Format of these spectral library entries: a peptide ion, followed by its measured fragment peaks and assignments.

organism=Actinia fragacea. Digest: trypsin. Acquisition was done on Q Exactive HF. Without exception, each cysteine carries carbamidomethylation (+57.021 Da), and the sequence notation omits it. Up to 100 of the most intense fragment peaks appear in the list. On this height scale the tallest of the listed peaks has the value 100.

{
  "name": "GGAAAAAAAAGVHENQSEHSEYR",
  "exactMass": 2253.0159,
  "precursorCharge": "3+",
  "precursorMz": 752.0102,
  "mz": [101.071, 110.071, 115.050, 120.080, 129.102, 130.086, 141.065, 143.081, 147.112, 155.081, 169.096, 175.118, 186.087, 212.102, 214.117, 229.128, 234.143, 244.091, 248.159, 255.144, 257.123, 258.144, 283.139, 285.154, 297.154, 300.165, 320.122, 328.160, 338.182, 342.175, 344.191, 345.175, 354.176, 356.192, 362.201, 371.202, 381.187, 391.160, 399.197, 408.185, 425.213, 442.238, 452.223, 470.233, 474.197, 477.229, 512.280, 519.216, 525.183, 541.271, 544.242, 550.225, 553.180, 554.256, 572.751, 581.763, 582.266, 592.308, 595.934, 606.249, 624.299, 630.293, 630.791, 665.251, 666.264, 691.310, 708.295, 734.340, 735.328, 737.298, 742.794, 743.844, 757.829, 766.298, 786.341, 821.860, 837.336, 857.379, 884.388, 892.896, 907.384, 919.411, 920.404, 928.415, 950.422, 953.372, 954.927, 963.932, 990.443, 991.443, 999.449, 1035.453, 1035.969, 1149.488, 1163.524, 1260.576, 1278.527, 1415.584, 1571.676, 1572.669],
  "int": [9, 30, 7, 9, 20, 7, 19, 16, 13, 7, 9, 13, 52, 25, 26, 29, 8, 7, 7, 11, 53, 7, 36, 14, 7, 30, 9, 51, 20, 7, 14, 18, 30, 9, 27, 21, 8, 22, 35, 16, 11, 8, 9, 20, 6, 19, 7, 16, 25, 12, 7, 11, 35, 12, 8, 8, 16, 7, 7, 14, 8, 10, 37, 8, 25, 15, 53, 36, 13, 16, 14, 23, 14, 15, 35, 55, 37, 53, 6, 100, 14, 9, 13, 76, 24, 12, 7, 81, 9, 9, 53, 16, 7, 29, 7, 8, 23, 31, 10, 12],
  "annotation": ["imm Q", "imm H", "b(2)", "", "", "", "", "AA internal", "", "", "", "y(1)", "b(3)", "", "AAA internal", "a(4)", "", "EN internal", "", "", "b(4)", "", "", "AAAA internal", "", "a(5)", "", "b(5)", "y(2)", "", "", "", "", "", "", "a(6)", "b(6)-H2O", "", "b(6)", "", "", "a(7)", "b(7)-H2O", "b(7)", "", "", "", "", "", "b(8)", "", "", "", "y(4)", "", "", "", "", "", "", "", "", "", "", "", "y(5)", "y(11)++", "", "", "", "", "", "y(12)++", "", "y(13)++", "y(14)++", "", "y(15)++", "y(16)-NH3++", "y(16)++", "y(7)", "y(17)-H2O++", "", "y(17)++", "", "", "y(18)-H2O++", "y(18)++", "y(19)-H2O++", "", "y(19)++", "y(8)", "", "y(9)", "", "", "y(10)", "y(11)", "y(13)", "y(13) iso1"]
}
Probability correct: 0.99

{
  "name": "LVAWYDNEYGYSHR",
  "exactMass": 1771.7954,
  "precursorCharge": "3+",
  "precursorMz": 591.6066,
  "mz": [101.071, 102.055, 104.053, 110.071, 116.070, 120.081, 127.086, 129.102, 130.065, 130.086, 132.080, 133.042, 136.075, 141.101, 143.117, 147.112, 155.081, 156.076, 157.133, 159.091, 169.096, 171.075, 171.112, 173.128, 175.118, 183.148, 185.128, 185.164, 186.123, 187.086, 187.107, 187.143, 189.086, 197.127, 199.143, 200.138, 201.122, 213.159, 214.117, 215.101, 215.138, 216.097, 217.081, 223.106, 226.154, 230.076, 230.128, 233.164, 235.118, 240.133, 244.165, 245.112, 245.127, 249.159, 251.149, 258.122, 258.144, 261.158, 263.138, 267.148, 272.171, 279.096, 279.133, 284.195, 322.187, 330.179, 332.159, 357.247, 362.201, 364.176, 392.179, 399.207, 421.186, 476.243, 571.317, 574.242, 586.328, 619.290, 660.377, 740.400, 747.433, 748.441, 769.452, 772.402, 777.359, 779.925, 780.821, 782.353, 811.439, 843.441, 847.421, 911.392, 947.417, 948.494, 956.525, 1025.438, 1044.472, 1061.574, 1140.469, 1303.529],
  "int": [15, 25, 10, 67, 9, 77, 12, 49, 11, 18, 9, 11, 77, 8, 10, 36, 9, 7, 11, 72, 12, 8, 9, 13, 31, 10, 7, 75, 15, 19, 13, 9, 17, 11, 7, 9, 17, 36, 9, 9, 12, 13, 17, 7, 10, 12, 17, 8, 11, 9, 70, 100, 13, 9, 8, 26, 13, 10, 10, 8, 7, 7, 11, 8, 25, 8, 12, 7, 11, 8, 21, 12, 8, 11, 21, 14, 8, 38, 9, 21, 12, 16, 8, 11, 12, 7, 7, 38, 16, 14, 11, 8, 9, 11, 7, 14, 11, 8, 19, 28],
  "annotation": ["", "imm E", "", "imm H", "", "", "", "", "", "", "", "", "imm Y", "", "", "", "", "", "", "imm W", "", "", "", "", "y(1)", "", "", "a(2)", "", "", "", "", "", "", "", "", "", "b(2)", "", "", "", "", "", "", "", "", "", "", "", "", "", "", "", "", "", "", "", "", "", "", "", "", "", "b(3)", "", "", "", "", "", "", "", "y(3)", "AWY internal", "", "", "", "", "y(5)", "", "", "", "", "", "", "", "", "y(12)++", "y(6)", "", "", "", "y(7)", "", "", "", "y(8)", "", "", "y(9)", "y(10)"]
}
Probability correct: 0.99